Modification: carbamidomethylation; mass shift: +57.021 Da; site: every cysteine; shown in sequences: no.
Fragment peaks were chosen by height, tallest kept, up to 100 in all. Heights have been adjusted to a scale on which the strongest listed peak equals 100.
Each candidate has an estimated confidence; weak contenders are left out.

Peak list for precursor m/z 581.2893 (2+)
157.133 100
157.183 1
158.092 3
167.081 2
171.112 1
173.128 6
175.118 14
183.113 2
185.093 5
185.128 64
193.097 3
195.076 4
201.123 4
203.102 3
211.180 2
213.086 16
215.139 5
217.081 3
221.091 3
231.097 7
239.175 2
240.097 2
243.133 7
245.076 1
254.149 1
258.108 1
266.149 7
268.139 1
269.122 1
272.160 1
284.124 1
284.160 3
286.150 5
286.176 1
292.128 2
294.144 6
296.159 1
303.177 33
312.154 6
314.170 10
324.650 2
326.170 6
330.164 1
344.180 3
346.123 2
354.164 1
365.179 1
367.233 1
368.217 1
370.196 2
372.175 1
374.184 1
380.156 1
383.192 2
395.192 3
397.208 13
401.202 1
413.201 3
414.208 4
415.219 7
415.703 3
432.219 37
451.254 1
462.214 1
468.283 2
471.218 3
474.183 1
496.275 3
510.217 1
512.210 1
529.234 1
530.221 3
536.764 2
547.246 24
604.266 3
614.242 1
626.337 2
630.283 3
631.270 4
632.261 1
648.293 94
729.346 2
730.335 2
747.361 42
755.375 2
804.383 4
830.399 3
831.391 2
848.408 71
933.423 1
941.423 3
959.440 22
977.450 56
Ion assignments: a2 157.133 | y1-NH3 158.092 | TV-CO internal 173.128 | y1 175.118 | TV-H2O internal 183.113 | b2 185.128 | TV internal 201.123 | ET-CO internal 203.102 | ET-H2O internal 213.086 | LE-CO internal 215.139 | TD internal 217.081 | ET internal 231.097 | EQ-H2O internal 240.097 | LE internal 243.133 | DE internal 245.076 | EQ internal 258.108 | y2-NH3 286.150 | a3 286.176 | b3-H2O 296.159 | y2 303.177 | ETV-H2O internal 312.154 | b3 314.170 | y5^2+ 324.650 | LET-H2O internal 326.170 | ETV internal 330.164 | LET internal 344.180 | TDE internal 346.123 | y6-H2O^2+ 365.179 | y6^2+ 374.184 | b4-H2O 397.208 | y3-H2O 414.208 | b4 415.219 | y7-H2O^2+ 415.703 | y3 432.219 | TDEQ internal 474.183 | b5-H2O 496.275 | y4-H2O 529.234 | y4-NH3 530.221 | y9-H2O^2+ 536.764 | y4 547.246 | y5-H2O 630.283 | y5-NH3 631.270 | y5 648.293 | y6-H2O 729.346 | y6-NH3 730.335 | y6 747.361 | y7-H2O 830.399 | y7 848.408 | y8-H2O 959.440 | y8 977.450
Best hit: ALETVTDEQR
How sure: firm, 99%
Monoisotopic mass: 1160.5673 Da
Error: -2.8 ppm
Explained intensity: 88%
Backbone bonds with an ion: 8 of 9
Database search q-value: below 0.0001
Source protein: Protein GrpE (grpE, Q5LWF4)
Taxon: Ruegeria pomeroyi

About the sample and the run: The study covers Alteromonas macleodii and Ruegeria pomeroyi DSS-3. The proteins were cleaved with trypsin. The instrument in this experiment was Orbitrap Fusion.